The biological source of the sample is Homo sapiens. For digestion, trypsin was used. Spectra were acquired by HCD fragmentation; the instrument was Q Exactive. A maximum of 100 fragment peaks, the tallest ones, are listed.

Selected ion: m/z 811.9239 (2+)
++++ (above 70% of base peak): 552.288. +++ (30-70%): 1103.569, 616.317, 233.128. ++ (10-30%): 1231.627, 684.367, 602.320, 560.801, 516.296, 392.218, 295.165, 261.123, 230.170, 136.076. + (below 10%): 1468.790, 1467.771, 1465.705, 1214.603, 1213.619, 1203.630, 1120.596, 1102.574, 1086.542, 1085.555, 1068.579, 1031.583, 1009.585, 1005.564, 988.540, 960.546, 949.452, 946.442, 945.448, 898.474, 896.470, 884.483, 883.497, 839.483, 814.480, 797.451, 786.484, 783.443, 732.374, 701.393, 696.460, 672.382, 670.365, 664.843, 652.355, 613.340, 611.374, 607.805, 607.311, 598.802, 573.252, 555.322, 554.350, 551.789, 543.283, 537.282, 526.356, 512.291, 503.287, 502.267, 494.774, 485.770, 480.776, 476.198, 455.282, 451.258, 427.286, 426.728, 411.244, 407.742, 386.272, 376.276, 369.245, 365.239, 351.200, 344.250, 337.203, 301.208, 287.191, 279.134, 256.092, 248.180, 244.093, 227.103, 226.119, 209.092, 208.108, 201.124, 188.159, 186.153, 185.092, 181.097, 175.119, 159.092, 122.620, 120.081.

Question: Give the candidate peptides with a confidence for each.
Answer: [TMT6plex]-RWELSSDQPYL
ID confidence: very strong
Other candidates: -

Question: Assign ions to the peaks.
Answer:
Imm-Y 136.076
Imm-W 159.092
int(LS) 201.124
int(QP) 226.119
tag ion 230.170
int(PY-CO) 233.128
int(DQ) 244.093
int(PY) 261.123
y2 295.165
b1 386.272
y3 392.218
b5^2 451.258
b6-H2O^2 485.770
b6^2 494.774
y4-H2O 502.267
b7-H2O^2 543.283
b7^2 552.288
b2-NH3 555.322
b8-H2O^2 607.311
b8-NH3^2 607.805
b8^2 616.317
b9^2 664.843
b3-NH3 684.367
b3 701.393
a4 786.484
b4-NH3 797.451
b4 814.480
b5-H2O 883.497
b5-NH3 884.483
a6 960.546
b6 988.540
b7-H2O 1085.555
b7-NH3 1086.542
b7 1103.569
a8 1203.630
b8-H2O 1213.619
b8-NH3 1214.603
b8 1231.627

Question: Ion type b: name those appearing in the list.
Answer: b1, b3, b4, b5, b6, b7, b8 and b9.

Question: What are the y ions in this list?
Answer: y2 and y3.

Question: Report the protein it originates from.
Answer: NADH dehydrogenase [ubiquinone] 1 alpha subcomplex subunit 7 (NDUFA7, O95182), residues 103 to 113.